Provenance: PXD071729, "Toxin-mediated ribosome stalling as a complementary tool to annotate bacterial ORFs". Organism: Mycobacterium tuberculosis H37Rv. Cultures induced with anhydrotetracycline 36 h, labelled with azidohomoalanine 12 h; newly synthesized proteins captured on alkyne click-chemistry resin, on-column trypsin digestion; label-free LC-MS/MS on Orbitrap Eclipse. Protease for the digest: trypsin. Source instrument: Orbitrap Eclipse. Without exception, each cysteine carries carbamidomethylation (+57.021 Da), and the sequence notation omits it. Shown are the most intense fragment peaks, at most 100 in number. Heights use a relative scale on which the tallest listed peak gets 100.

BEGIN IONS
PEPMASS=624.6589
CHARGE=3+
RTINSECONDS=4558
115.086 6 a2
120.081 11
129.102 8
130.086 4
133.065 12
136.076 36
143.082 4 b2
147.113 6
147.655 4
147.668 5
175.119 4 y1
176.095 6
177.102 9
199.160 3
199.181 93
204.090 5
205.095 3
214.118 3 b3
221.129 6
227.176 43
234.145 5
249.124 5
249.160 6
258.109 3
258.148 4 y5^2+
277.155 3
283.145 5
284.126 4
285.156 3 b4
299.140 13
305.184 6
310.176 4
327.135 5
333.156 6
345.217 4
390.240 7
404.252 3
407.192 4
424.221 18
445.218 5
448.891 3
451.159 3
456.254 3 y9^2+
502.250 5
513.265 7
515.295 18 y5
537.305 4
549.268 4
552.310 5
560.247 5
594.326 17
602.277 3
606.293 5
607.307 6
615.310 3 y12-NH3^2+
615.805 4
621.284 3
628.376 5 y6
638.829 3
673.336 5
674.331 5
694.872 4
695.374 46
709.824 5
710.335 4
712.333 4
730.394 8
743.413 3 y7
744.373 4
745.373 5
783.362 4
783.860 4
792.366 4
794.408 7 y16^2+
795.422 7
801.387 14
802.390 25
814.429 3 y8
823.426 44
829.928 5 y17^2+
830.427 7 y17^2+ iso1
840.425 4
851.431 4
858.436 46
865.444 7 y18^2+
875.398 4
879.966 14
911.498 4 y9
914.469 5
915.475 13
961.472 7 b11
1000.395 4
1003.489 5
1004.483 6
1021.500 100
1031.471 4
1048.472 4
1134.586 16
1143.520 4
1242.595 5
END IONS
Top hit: AAAAGGQVIAEPADIPSVGR and a sodium ion in place of a proton (+21.982 Da), position not fixed by the fragments - 40%